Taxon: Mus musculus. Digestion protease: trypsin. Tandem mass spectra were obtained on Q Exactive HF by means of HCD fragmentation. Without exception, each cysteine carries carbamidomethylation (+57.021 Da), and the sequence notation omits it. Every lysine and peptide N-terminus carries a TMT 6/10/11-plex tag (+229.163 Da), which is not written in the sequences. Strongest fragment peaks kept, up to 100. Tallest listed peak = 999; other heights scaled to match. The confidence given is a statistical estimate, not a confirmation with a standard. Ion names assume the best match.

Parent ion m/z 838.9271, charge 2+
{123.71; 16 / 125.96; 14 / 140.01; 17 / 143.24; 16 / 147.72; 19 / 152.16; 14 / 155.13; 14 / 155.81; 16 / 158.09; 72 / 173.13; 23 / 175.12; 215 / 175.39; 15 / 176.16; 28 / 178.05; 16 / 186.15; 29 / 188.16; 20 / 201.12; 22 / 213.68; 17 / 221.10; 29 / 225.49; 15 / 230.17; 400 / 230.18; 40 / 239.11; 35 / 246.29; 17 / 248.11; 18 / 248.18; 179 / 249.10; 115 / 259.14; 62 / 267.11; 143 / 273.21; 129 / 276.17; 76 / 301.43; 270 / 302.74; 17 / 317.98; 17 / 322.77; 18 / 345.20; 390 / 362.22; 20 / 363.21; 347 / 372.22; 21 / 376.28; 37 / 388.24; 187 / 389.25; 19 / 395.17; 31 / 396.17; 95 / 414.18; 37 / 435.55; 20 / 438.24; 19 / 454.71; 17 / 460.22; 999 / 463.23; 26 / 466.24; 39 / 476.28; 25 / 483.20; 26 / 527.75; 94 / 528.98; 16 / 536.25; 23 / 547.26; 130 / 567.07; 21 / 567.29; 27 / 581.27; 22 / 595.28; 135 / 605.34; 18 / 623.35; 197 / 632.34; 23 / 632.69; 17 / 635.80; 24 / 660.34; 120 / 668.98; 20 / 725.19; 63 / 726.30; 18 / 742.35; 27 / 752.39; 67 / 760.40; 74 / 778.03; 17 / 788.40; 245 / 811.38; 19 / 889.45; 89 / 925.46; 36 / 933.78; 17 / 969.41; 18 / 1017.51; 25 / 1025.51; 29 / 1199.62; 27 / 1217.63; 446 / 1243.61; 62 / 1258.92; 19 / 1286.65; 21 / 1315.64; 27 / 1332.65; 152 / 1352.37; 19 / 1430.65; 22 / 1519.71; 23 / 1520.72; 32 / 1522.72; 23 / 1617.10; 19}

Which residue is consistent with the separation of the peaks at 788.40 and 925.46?
The interval measures 137.06 and matches histidine (H), residue mass 137.06.

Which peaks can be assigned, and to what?
175.12 (y1+), 276.17 (y2+), 389.25 (y3+), 476.28 (y4+), 623.35 (y5+), 752.39 (y6+), 889.45 (y7+), 1017.51 (y8+), 1217.63 (y10+), 1332.65 (y11+), 345.20 (b1+), 460.22 (b2+), 547.26 (b3+), 660.34 (b4+), 788.40 (b5+), 925.46 (b6+), 463.23 (b6++), 527.75 (b7++), 158.09 (y1-NH3+), 259.14 (y2-NH3+), 372.22 (y3-NH3+), 605.34 (y5-H2O+), 1199.62 (y10-H2O+), 1315.64 (y11-NH3+), 454.71 (b6-NH3++), 635.80 (b9-H2O++), 632.34 (a4+), 760.40 (a5+), 173.13 (SI-CO internal), 201.12 (SI internal), 239.11 (HE-CO internal), 249.10 (HE-H2O internal), 267.11 (HE internal), 395.17 (QHE internal), 396.17 (HEF-H2O internal), 414.18 (HEF internal), 466.24 (SIQH internal), 230.17 (cleaved tag)

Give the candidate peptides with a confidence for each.
DN[+0.9840]SIQHEFSLTR
Confidence in the match: high, 99%

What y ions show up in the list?
y1, y2, y3, y4, y5, y6, y7, y8, y10 and y11.

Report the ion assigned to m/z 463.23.
m/z 463.23 represents b6++, namely the first 6 residues (DNSIQH), charge 2+.